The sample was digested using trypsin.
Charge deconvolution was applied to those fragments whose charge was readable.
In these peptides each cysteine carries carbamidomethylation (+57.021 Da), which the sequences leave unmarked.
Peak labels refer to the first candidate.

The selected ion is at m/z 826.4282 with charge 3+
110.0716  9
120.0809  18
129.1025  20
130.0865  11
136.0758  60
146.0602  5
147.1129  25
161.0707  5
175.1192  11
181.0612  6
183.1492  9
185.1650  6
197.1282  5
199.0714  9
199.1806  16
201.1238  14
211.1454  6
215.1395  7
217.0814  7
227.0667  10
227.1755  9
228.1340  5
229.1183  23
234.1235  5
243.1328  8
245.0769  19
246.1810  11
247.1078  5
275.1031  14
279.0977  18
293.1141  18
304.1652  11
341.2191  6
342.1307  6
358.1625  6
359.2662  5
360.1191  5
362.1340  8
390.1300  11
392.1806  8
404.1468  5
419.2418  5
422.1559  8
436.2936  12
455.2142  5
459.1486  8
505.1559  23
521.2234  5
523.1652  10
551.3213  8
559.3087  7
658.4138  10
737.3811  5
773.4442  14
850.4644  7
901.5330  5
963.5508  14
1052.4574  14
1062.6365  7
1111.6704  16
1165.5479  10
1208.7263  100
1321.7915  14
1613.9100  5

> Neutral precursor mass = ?
By the relation M = (m/z − 1.00728) × 3, M is 2476.263 Da.

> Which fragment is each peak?
y1-H2O 129.1025 | y1-NH3 130.0865 | Y immonium 136.0758 | y1 147.1129 | internal LP-CO 183.1492 | internal IL-CO 199.1806 | internal DI-CO 201.1238 | internal LP 211.1454 | internal EL-CO 215.1395 | a2 217.0814 | b2-H2O 227.0667 | internal IL 227.1755 | internal DI 229.1183 | internal EL 243.1328 | b2 245.0769 | y2 246.1810 | internal EY-H2O 275.1031 | internal DY 279.0977 | internal EY 293.1141 | y3 359.2662 | b3-H2O 390.1300 | internal YDI 392.1806 | internal EYE-H2O 404.1468 | internal EYE 422.1559 | internal PPLK 436.2936 | b4-H2O 505.1559 | internal VEYE 521.2234 | b4 523.1652 | internal PPLKN(+0.98) 551.3213 | y6 658.4138 | y7 773.4442 | y8 901.5330 | y10 1111.6704 | y11 1208.7263 | y14 1613.9100

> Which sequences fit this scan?
EDYDIVEYELPPLKN(+0.98)GEILVK
Match confidence: very high, 99%
Next best: -

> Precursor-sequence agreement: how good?
theoretical_mz=826.4281; error=+0.1 ppm.

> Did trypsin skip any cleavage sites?
1; cleavage was missed after K14.

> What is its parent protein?
Prostaglandin reductase 1 (LOC118264099, A0A9R0EGE2, Spodoptera frugiperda), residues 20 to 40 (shared; other genes: 1).

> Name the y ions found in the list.
y1, y2, y3, y6, y7, y8, y10, y11 and y14.